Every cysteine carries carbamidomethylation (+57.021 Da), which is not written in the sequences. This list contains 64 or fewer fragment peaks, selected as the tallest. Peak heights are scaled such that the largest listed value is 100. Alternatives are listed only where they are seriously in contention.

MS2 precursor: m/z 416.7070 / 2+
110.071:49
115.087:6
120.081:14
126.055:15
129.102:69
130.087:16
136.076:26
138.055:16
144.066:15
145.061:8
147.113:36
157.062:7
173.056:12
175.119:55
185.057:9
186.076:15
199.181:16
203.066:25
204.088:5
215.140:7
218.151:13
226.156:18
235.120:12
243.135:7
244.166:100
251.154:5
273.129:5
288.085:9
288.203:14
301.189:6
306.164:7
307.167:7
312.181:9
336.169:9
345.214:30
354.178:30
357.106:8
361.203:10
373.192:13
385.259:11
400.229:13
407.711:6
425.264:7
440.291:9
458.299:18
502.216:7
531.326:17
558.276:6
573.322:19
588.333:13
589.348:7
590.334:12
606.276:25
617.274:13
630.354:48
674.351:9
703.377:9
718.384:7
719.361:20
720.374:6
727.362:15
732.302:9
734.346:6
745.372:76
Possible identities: {"SN(deam)GDLTPK": 0.98}
Elemental formula: C34H57N9O15 | Calculated monoisotopic mass: 831.3974 Da | Precursor mass error: +2.4 ppm | Share of listed intensity explained: 47% | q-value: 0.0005 | From protein: MARCKS-related protein (Marcksl1, P28667) | Neutral mass: 831.399 Da
Annotation:
y1+	147.113
y2+	244.166
y3+	345.214
y4+	458.299
y5+	573.322
y6+	630.354
y7+	745.372
y7++	373.192
b2+	203.066
y1-H2O+	129.102
y1-NH3+	130.087
y2-H2O+	226.156
y4-H2O+	440.291
y6-NH3++	307.167
y7-H2O+	727.362
b2-H2O+	185.057
b4-H2O+	357.106
N(deam)GD internal	288.085

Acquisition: Organism(s): Mus musculus. Experimental condition: material: primary myoblasts; genotype: floxed control (Tnf flox); time: 2 days differentiation; extract: cytoplasmic protein fraction. Enzyme: trypsin. Acquired on Orbitrap Exploris 480 with HCD.